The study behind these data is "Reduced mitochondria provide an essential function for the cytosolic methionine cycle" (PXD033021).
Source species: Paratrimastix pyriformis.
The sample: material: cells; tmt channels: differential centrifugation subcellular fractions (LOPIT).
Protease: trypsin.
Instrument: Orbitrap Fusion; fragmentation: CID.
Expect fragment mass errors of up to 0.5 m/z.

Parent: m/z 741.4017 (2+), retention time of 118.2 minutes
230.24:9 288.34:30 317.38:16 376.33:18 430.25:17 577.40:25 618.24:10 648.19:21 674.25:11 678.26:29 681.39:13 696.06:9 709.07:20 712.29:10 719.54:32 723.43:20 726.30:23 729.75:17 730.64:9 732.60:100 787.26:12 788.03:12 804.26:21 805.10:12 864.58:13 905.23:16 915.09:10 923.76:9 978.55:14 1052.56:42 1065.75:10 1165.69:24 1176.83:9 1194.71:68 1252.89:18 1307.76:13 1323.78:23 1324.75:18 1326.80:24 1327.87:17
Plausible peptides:
* [+229.1629]-SLFTWNSELR - secure, 99%
Mods: a TMT 6/10/11-plex tag on the N-terminus; Theoretical neutral mass: 1480.7877 Da; Error: +0.8 ppm; Explained intensity: 54%; Cleavages seen: 9 of 9; Cleavage: one end was not made by the enzyme; Stretches of unproven order: none
Explained peaks:
288.34  y2
317.38  b1
430.25  b2
577.40  b3
618.24  y5
678.26  b4
732.60  prec-18^2
804.26  y6
805.10  y6 isotope
864.58  b5
978.55  b6
1052.56  y8
1065.75  b7
1165.69  y9
1194.71  b8
1307.76  b9